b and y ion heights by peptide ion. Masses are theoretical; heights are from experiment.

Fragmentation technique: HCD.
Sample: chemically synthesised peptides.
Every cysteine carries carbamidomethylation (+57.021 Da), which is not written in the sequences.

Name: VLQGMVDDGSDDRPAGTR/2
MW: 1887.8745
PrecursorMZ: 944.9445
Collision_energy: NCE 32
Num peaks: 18
175.119 150 y1
213.160 50 b2
341.218 100 b3
398.240 100 b4
501.278 350 y5
516.247 999 y10^2+
529.280 100 b5
573.760 699 y11^2+
631.274 100 y12^2+
657.379 450 y6
772.406 300 y7
774.839 100 y15^2+
838.868 100 y16^2+
858.403 150 b8
895.410 100 y17^2+
1031.486 300 y10
1146.513 100 y11
1388.611 100 b13

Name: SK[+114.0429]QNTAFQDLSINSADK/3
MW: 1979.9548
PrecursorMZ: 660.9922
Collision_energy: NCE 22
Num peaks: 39
147.113 30 y1
262.140 50 y2
324.172 10 y6^2+
330.177 90 b2
333.177 30 y3
337.167 60 b5^2+
367.688 10 y7^2+
372.685 90 b6^2+
420.209 50 y4
424.230 40 y8^2+
446.220 100 b7^2+
458.236 80 b3
481.743 20 y9^2+
510.249 130 b8^2+
534.252 270 y5
545.772 180 y10^2+
567.762 340 b9^2+
572.279 40 b4
619.307 240 y11^2+
624.304 130 b10^2+
647.336 360 y6
667.820 70 b11^2+
673.326 130 b5
705.349 20 y13^2+
734.368 999 y7
744.363 609 b6
781.384 20 b13^2+
826.400 50 y15^2+
847.452 350 y8
860.418 20 b15^2+
891.432 290 b7
917.932 20 b16^2+
962.479 729 y9
1019.490 50 b8
1090.537 290 y10
1134.517 150 b9
1237.606 110 y11
1247.601 10 b10
1308.643 10 y12

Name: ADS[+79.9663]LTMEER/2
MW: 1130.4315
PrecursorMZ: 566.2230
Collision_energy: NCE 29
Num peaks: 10
175.119 60 y1
187.071 120 b2
304.162 190 y2
333.150 10 y5^2+
354.070 80 b3
433.204 200 y3
564.245 440 y4
665.292 999 y5
778.376 160 y6
945.375 80 y7

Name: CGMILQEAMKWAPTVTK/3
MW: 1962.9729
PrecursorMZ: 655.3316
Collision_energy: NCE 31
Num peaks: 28
147.113 200 y1
218.059 689 b2
248.160 360 y2
347.229 70 y3
349.100 999 b3
448.277 40 y4
462.184 110 b4
465.774 60 y8^2+
531.294 40 y9^2+
545.329 450 y5
566.813 60 y10^2+
575.268 50 b5
616.366 290 y6
631.334 120 y11^2+
695.363 250 y12^2+
703.327 30 b6
710.333 10 b12^2+
751.905 939 y13^2+
802.446 420 y7
808.447 589 y14^2+
832.369 10 b7
873.968 310 y15^2+
902.478 270 y16^2+
930.541 180 y8
1061.581 150 y9
1132.618 110 y10
1261.661 100 y11
1389.719 40 y12

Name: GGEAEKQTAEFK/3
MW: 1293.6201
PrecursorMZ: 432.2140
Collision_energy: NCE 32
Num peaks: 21
115.050 539 b2
147.113 470 y1
244.093 230 b3
247.634 20 y4^2+
294.181 999 y2
298.158 30 y5^2+
315.130 50 b4
401.190 20 b8^2+
423.224 170 y3
426.235 280 y7^2+
444.173 40 b5
490.756 70 y8^2+
494.261 340 y4
526.275 390 y9^2+
590.796 60 y10^2+
595.309 380 y5
619.307 40 y11^2+
700.326 50 b7
723.367 210 y6
851.462 110 y7
980.505 30 y8

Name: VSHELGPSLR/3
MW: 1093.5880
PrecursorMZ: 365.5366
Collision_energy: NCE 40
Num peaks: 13
175.119 719 y1
187.108 10 b2
227.108 20 b4^2+
236.648 130 y4^2+
288.203 200 y2
324.167 260 b3
375.235 999 y3
453.209 120 b4
472.288 390 y4
529.309 320 y5
623.315 20 b6
642.393 200 y6
771.436 190 y7

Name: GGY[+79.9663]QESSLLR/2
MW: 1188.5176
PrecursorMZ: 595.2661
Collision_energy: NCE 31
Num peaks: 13
175.119 450 y1
288.203 340 y2
358.080 689 b3
401.287 190 y3
486.138 200 b4
488.319 430 y4
538.245 80 y8^2+
566.755 320 y9^2+
575.351 959 y5
615.181 70 b5
704.394 999 y6
832.452 529 y7
1075.482 140 y8

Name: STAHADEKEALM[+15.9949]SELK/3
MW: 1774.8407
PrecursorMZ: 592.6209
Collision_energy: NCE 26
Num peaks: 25
147.113 269 y1
189.087 384 b2
260.197 577 y2
397.183 230 b4
420.696 115 b8^2+
468.220 154 b5
476.271 154 y4
485.217 423 b9^2+
520.736 230 b10^2+
532.786 154 y9^2+
577.278 192 b11^2+
583.247 999 b6
597.308 884 y10^2+
623.307 346 y5
650.796 77 b12^2+
654.821 154 y11^2+
690.340 615 y12^2+
694.312 115 b13^2+
712.290 346 b7
736.391 346 y6
794.388 615 y14^2+
807.428 500 y7
815.375 154 b15^2+
840.385 192 b8
936.471 346 y8

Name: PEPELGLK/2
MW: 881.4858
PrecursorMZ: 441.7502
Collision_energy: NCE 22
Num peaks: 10
147.113 20 y1
227.103 490 b2
317.218 10 y3
328.703 60 y6^2+
430.302 30 y4
453.198 10 b4
623.304 10 b6
656.398 999 y6
736.388 20 b7
785.440 70 y7

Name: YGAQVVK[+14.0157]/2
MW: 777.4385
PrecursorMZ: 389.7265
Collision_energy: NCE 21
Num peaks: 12
161.128 90 y1
221.092 280 b2
260.197 60 y2
279.684 30 y5^2+
292.129 60 b3
359.265 80 y3
420.188 30 b4
487.324 140 y4
519.256 30 b5
558.361 360 y5
615.382 999 y6
618.325 20 b6

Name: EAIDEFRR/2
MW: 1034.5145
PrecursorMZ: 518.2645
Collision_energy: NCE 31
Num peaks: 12
175.119 460 y1
201.087 300 b2
304.169 999 y4^2+
361.683 140 y5^2+
418.225 160 y6^2+
429.198 30 b4
453.743 579 y7^2+
478.288 80 y3
607.331 90 y4
722.358 100 y5
835.442 50 y6
861.410 180 b7

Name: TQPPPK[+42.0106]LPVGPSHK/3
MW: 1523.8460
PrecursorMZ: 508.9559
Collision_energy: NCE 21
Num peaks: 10
230.114 200 b2
346.192 30 b6^2+
361.203 40 y7^2+
525.278 20 y5
551.324 20 y10^2+
599.851 50 y11^2+
648.377 999 y12^2+
691.377 20 b6
721.399 60 y7
804.461 10 b7